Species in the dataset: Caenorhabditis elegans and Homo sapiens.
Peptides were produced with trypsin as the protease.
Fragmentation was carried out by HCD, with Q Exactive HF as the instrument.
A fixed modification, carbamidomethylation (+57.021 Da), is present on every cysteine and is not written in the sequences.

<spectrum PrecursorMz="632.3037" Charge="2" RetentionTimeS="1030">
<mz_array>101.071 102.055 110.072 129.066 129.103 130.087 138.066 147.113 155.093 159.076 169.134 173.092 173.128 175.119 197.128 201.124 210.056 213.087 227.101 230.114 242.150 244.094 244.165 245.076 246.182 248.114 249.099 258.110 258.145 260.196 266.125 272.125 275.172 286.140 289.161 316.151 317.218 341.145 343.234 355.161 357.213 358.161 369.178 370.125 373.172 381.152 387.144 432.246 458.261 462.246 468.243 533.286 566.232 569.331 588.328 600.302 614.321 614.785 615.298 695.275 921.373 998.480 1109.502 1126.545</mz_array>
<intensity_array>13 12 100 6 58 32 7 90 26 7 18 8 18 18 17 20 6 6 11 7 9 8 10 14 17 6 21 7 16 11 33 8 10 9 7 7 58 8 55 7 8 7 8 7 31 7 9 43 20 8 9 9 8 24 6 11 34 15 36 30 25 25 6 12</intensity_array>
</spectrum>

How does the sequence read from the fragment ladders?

Precursor record: m/z 632.3037 | charge 2+ | neutral mass 1262.593 Da.

We read the y series from the C-terminus, starting from water plus a proton (19.018):
y1 147.113: +128.095 = K
y2 246.182: +99.069 = V
y3 343.234: +97.052 = P
y5 569.331: +226.097 = a gap (could be E + P, in either order)
y(n) 998.480: +429.149 = a gap, left open
y(n) 1126.545: +128.065 = Q
MH+ exceeds the last y ion by 137.06, corresponding to H

b ladder, read from the N-terminal end, beginning with a proton (1.007):
b2 266.125: +265.118 = a gap (could be H + Q, in either order)
b3 381.152: +115.027 = D
b5 566.232: +185.080 = a gap (could be A + N, or G + Q, in either order)
b6 695.275: +129.043 = E
b8 921.373: +226.098 = a gap (could be E + P, in either order)
Subtract the last b ion from the whole peptide (MH+, less water): 324.22 = a gap, left open

Sequence with mass gaps: HQD[185.080]E[226.098]PVK.

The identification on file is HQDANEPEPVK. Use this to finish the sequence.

185.080 = AN (calculated 185.080)
226.098 = PE (calculated 226.095)
The whole peptide comes to 1262.589 Da, against 1262.593 measured.

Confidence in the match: confident, 99%
Annotated peaks: 101.071: Q immonium; 102.055: E immonium; 110.072: H immonium; 129.103: y1-H2O; 130.087: y1-NH3; 147.113: y1; 169.134: PV-CO internal; 197.128: PV internal; 227.101: EP internal; 244.094: QD internal; 246.182: y2; 248.114: b2-H2O; 249.099: b2-NH3; 266.125: b2; 341.145: NEP internal; 343.234: y3; 381.152: b3; 566.232: b5; 569.331: y5; 695.275: b6; 921.373: b8; 998.480: y9; 1126.545: y10